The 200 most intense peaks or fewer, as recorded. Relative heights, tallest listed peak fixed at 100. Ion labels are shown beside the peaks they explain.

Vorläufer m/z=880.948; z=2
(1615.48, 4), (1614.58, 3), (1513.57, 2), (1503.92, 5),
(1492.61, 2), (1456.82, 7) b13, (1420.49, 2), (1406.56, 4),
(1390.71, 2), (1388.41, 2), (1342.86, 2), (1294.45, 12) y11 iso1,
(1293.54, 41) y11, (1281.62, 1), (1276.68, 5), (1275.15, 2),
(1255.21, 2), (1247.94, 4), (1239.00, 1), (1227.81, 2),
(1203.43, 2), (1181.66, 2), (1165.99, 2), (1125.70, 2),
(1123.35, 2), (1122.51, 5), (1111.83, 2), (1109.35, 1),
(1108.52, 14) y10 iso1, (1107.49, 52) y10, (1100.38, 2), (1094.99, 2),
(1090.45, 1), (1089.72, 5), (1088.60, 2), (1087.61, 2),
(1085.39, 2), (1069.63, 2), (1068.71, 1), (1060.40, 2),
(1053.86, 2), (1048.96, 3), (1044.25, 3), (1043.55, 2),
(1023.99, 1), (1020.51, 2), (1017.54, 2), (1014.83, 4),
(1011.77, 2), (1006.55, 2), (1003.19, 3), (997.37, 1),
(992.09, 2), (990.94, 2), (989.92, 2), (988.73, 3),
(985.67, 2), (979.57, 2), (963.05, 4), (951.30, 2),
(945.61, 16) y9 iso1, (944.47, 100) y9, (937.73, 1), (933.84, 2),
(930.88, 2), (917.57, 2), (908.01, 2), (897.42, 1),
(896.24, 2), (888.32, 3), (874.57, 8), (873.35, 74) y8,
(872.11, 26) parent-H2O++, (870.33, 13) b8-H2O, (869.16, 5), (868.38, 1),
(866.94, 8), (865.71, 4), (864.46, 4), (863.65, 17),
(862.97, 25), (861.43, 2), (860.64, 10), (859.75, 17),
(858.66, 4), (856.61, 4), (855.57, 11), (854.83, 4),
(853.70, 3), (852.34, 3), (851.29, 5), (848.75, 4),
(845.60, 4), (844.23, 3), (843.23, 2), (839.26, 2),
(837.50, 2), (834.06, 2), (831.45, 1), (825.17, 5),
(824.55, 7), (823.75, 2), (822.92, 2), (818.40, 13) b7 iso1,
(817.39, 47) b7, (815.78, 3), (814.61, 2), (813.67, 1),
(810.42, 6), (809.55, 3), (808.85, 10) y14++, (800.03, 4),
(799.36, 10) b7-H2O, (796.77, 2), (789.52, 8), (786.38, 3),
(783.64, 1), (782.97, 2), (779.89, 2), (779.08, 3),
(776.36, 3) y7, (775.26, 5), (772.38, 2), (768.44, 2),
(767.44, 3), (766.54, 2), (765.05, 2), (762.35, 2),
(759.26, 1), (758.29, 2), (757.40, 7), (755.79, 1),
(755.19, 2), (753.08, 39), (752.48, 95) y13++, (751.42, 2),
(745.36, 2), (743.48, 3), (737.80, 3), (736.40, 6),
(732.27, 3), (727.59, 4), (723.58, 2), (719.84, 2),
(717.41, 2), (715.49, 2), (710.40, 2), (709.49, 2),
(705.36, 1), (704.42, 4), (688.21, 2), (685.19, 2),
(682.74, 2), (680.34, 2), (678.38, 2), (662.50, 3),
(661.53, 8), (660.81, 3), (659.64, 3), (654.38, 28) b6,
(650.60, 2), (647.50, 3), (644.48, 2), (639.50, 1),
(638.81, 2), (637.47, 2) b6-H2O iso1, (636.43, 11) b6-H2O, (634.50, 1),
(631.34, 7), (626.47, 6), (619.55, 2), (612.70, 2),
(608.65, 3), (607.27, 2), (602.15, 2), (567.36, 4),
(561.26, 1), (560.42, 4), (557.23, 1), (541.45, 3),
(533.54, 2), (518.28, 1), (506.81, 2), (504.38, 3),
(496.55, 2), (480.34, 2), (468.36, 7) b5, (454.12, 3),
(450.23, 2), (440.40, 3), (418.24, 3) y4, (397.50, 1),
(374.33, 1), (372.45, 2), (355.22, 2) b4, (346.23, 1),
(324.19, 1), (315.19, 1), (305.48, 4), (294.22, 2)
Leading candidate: SGLPIWYAPDQDLGTK (0.99)
Bonds covered: 10 of 15 | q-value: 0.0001 | Neutral mass: 1759.881 Da | Order not fixed by the main ion series: S1-G2, D10-D12, G14-K16

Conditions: The study's record names Bathymodiolus thermophilus and Bathymodiolus azoricus. Sample conditions: material: gill tissue. The proteins were cleaved with trypsin. Fragment masses are of low resolution, good to about 0.5 m/z.